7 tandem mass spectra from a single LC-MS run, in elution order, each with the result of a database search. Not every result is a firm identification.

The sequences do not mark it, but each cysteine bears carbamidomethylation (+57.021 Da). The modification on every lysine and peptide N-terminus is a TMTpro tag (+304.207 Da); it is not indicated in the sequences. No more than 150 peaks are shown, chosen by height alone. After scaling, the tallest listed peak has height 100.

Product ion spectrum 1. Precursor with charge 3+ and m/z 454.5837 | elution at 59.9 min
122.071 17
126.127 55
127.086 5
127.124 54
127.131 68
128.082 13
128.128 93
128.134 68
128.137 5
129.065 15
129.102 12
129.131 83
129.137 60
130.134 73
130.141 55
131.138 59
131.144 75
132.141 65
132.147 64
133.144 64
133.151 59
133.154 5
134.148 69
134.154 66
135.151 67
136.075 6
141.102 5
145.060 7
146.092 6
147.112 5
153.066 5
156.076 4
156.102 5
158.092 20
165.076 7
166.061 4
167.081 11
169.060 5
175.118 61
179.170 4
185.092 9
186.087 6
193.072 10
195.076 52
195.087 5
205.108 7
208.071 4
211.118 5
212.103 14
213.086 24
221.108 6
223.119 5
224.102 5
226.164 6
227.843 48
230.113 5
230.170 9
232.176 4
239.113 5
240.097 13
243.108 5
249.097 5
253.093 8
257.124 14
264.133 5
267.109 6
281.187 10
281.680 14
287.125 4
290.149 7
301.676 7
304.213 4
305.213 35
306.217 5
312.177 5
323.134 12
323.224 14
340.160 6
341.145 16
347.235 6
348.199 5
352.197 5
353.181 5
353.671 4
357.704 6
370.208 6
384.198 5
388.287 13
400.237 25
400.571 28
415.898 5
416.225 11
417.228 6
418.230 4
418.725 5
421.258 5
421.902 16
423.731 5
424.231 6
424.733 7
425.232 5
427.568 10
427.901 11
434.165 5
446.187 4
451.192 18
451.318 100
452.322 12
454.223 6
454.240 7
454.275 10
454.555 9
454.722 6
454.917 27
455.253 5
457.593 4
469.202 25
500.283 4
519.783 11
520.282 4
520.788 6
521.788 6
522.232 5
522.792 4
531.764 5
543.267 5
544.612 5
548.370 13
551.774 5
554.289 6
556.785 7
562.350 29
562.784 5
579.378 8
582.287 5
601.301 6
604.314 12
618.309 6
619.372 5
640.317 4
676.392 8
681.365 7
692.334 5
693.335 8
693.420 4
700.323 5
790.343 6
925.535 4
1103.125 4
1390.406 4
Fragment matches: nothing assigned
Putative IDs: no reliable match

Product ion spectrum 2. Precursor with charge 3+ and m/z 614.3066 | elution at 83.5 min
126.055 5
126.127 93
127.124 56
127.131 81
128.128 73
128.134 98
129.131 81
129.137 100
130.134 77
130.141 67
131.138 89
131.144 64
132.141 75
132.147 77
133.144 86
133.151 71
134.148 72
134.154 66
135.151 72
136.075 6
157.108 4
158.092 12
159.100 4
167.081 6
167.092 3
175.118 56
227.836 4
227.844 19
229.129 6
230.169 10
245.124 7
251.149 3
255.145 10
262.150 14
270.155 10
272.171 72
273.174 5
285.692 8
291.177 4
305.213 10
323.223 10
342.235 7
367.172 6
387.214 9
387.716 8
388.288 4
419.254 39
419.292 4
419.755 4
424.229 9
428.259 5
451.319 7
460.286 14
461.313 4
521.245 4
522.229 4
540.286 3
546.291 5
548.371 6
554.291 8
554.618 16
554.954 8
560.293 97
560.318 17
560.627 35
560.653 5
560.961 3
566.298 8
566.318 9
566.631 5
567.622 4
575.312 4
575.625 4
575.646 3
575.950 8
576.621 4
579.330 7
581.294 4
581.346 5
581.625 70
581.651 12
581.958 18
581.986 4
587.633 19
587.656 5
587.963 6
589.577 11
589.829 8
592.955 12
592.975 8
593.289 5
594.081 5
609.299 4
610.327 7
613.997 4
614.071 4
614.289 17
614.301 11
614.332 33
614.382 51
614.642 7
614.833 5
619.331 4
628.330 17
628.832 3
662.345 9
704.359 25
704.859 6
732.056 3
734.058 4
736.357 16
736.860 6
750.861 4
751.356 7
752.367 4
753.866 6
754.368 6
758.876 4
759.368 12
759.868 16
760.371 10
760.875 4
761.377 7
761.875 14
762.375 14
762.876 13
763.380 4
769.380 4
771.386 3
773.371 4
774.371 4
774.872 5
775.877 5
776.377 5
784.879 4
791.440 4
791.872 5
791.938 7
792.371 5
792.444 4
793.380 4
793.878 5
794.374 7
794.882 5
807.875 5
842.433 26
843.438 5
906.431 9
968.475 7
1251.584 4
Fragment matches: 175.118 is y_1 | 262.150 is y_2 | 460.286 is y_4 | 575.312 is y_5 | 662.345 is y_6 | 906.431 is y_8 | 461.313 is b_1 | 157.108 is y_1-H2O | 158.092 is y_1-NH3 | 245.124 is y_2-NH3 | 842.433 is y_8-CH4SO | 581.346 is b_2-NH3 | 291.177 is b_2-NH3^2 | 419.254 is b_5-H3PO4^2 | 581.651 is parent-H3PO4^3 | 592.975 is parent-CH4SO^3 | 614.301 is parent^3 | 305.213 is tag ion | 126.127 is reporter | 127.124 is reporter | 127.131 is reporter | 128.128 is reporter | 128.134 is reporter | 129.131 is reporter | 129.137 is reporter | 130.134 is reporter | 130.141 is reporter | 131.138 is reporter | 131.144 is reporter | 132.141 is reporter | 132.147 is reporter | 133.144 is reporter | 133.151 is reporter | 134.148 is reporter | 134.154 is reporter | 135.151 is reporter | 419.755 is b_5-H3PO4^2 iso1 | 581.986 is parent-H3PO4^3 iso1 | 843.438 is y_8-CH4SO iso1
Putative IDs: {"RHLGS[Phospho]PM[Oxidation]SDVVSR": "strong"}

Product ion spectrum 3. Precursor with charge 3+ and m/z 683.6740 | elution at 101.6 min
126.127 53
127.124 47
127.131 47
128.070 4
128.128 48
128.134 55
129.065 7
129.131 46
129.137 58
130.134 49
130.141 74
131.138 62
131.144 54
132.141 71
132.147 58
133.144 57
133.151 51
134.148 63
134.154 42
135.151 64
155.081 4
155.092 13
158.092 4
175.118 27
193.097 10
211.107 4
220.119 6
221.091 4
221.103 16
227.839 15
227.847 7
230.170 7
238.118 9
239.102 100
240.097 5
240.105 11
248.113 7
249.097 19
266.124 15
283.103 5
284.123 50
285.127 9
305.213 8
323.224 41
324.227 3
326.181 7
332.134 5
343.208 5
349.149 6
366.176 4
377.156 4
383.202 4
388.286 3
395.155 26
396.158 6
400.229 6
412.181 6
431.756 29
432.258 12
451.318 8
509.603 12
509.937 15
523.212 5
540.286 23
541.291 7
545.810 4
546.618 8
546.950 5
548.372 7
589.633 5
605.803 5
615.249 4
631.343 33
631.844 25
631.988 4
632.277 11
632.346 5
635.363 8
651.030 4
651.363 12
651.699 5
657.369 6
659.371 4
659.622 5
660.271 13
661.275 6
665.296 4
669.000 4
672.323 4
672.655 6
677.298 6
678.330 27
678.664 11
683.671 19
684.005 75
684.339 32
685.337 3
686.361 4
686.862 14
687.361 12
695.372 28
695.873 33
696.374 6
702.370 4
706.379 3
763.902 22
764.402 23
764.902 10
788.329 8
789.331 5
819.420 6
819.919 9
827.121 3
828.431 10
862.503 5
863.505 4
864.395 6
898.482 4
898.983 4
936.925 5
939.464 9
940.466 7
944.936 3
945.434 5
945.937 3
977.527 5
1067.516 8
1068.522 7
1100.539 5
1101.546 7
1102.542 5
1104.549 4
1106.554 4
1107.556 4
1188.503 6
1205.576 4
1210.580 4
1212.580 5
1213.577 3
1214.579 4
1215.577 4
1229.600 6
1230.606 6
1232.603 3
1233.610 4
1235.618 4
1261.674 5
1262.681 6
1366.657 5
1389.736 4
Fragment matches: nothing assigned
Putative IDs: none found

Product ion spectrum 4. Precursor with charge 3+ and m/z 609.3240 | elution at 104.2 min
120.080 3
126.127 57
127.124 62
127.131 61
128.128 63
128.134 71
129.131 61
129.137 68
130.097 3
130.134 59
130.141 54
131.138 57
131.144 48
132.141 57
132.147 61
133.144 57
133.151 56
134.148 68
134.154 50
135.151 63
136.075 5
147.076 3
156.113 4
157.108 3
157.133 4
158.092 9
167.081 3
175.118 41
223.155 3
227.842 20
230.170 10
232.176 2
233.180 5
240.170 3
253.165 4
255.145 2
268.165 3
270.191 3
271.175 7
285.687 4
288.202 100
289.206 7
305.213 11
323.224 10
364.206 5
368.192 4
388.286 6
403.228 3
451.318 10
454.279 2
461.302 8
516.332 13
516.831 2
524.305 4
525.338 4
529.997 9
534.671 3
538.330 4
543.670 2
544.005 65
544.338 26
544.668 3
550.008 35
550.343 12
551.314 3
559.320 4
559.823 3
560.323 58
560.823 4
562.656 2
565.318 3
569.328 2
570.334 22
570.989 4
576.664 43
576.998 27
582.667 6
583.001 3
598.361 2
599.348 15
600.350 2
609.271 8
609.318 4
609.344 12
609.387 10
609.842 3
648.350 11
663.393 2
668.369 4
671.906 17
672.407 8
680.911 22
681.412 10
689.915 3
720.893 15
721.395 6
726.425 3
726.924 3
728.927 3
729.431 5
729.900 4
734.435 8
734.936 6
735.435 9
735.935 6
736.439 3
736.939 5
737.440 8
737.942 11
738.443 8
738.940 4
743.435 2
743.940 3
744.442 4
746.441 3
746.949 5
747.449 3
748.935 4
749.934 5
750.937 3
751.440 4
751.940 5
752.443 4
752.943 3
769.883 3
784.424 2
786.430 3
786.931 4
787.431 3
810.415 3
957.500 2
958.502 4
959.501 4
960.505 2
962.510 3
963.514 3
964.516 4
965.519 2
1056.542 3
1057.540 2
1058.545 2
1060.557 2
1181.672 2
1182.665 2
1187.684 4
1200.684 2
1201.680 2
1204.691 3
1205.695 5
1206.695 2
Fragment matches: nothing assigned
Putative IDs: not identified

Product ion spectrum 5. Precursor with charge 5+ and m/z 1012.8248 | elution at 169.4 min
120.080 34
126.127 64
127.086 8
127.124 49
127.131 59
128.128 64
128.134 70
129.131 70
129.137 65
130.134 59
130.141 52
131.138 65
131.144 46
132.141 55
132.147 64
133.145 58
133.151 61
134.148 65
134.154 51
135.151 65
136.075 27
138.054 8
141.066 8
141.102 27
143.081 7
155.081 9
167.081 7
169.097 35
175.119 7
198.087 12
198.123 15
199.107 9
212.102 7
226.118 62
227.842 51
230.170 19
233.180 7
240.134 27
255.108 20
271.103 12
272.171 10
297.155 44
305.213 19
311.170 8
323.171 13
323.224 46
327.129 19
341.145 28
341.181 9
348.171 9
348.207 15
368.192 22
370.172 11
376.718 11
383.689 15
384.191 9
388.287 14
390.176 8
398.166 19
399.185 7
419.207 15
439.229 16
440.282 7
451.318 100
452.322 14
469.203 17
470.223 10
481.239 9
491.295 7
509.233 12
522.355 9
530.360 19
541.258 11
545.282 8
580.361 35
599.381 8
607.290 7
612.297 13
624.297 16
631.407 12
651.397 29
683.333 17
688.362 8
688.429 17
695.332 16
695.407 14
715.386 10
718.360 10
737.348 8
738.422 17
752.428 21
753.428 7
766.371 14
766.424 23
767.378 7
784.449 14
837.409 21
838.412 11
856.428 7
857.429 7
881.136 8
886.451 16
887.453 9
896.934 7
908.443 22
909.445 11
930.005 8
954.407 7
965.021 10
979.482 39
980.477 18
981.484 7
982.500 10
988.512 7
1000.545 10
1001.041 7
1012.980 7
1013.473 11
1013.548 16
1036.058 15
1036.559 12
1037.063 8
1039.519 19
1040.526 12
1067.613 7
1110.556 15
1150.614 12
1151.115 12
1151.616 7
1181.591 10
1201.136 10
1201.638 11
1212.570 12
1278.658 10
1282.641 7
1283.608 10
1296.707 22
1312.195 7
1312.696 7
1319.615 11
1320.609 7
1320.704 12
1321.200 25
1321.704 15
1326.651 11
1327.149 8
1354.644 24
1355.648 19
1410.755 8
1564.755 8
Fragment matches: nothing assigned
Putative IDs: no confident match

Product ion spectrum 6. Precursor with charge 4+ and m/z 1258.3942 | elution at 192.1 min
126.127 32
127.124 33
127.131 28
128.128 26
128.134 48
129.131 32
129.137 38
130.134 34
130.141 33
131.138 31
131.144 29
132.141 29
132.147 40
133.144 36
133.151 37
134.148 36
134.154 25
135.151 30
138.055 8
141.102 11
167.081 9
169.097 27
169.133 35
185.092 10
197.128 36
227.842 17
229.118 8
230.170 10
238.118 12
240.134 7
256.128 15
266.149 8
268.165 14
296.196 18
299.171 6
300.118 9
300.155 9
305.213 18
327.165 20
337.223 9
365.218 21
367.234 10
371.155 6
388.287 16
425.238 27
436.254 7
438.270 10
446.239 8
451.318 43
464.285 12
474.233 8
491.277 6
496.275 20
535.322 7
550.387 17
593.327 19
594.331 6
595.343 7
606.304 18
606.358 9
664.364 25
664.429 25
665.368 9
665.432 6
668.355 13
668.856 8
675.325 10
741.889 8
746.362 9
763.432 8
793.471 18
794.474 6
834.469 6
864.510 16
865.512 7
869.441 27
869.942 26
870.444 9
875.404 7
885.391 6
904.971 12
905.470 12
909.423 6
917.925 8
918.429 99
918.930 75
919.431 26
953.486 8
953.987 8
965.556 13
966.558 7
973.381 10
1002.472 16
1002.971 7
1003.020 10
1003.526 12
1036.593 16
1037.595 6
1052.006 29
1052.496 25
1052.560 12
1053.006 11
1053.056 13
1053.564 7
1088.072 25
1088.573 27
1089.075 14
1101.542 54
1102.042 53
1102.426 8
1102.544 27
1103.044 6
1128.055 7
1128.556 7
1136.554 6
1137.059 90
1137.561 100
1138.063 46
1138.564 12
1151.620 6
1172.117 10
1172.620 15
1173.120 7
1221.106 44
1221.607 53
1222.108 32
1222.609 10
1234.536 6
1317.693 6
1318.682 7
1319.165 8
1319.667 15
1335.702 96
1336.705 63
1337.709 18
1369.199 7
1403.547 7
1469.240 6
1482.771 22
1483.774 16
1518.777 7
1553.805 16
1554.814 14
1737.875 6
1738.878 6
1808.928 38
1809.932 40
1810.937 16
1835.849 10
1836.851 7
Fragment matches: nothing assigned
Putative IDs: unassigned

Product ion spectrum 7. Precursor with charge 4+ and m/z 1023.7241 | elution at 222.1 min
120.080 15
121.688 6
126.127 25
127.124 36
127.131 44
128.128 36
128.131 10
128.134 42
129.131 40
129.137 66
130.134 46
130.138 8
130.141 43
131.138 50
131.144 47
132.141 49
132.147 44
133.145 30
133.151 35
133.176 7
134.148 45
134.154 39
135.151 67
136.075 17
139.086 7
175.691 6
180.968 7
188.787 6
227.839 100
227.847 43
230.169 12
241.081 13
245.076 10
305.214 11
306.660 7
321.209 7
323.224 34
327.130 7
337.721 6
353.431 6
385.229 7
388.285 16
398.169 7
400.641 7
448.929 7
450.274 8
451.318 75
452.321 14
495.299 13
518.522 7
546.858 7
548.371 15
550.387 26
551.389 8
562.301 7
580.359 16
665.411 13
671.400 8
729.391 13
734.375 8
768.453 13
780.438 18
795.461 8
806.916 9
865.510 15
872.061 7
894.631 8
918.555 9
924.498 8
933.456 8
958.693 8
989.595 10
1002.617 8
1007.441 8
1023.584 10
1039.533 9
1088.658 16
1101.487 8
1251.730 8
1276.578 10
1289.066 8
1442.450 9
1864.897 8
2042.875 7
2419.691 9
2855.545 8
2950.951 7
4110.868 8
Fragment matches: 451.318 is y_1 | 580.359 is y_2 | 780.438 is y_4 | 918.555 is b_6 | 989.595 is b_7 | 1088.658 is b_8 | 1251.730 is b_9 | 136.075 is immonium Y | 305.214 is tag ion | 126.127 is reporter | 127.124 is reporter | 127.131 is reporter | 128.128 is reporter | 128.131 is reporter | 128.134 is reporter | 129.131 is reporter | 129.137 is reporter | 130.134 is reporter | 130.138 is reporter | 130.141 is reporter | 131.138 is reporter | 131.144 is reporter | 132.141 is reporter | 132.147 is reporter | 133.145 is reporter | 133.151 is reporter | 134.148 is reporter | 134.154 is reporter | 135.151 is reporter | 452.321 is y_1 iso1
Putative IDs: {"NVLSSLAVYAEDS[Phospho]EPESDGEAGIEAVGS[Phospho]AAEEK": "very weak", "NVLSSLAVYAEDSEPES[Phospho]DGEAGIEAVGS[Phospho]AAEEK": "very weak", "NVLSSLAVYAEDS[Phospho]EPES[Phospho]DGEAGIEAVGSAAEEK": "very weak"}

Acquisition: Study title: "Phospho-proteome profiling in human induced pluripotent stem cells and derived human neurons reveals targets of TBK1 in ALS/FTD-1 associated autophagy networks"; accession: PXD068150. The material is from Homo sapiens. Sample conditions: method: TMTpro 18-plex, Orbitrap HCD MS2. Proteins were subjected to digestion with trypsin. Fragmentation mode: HCD.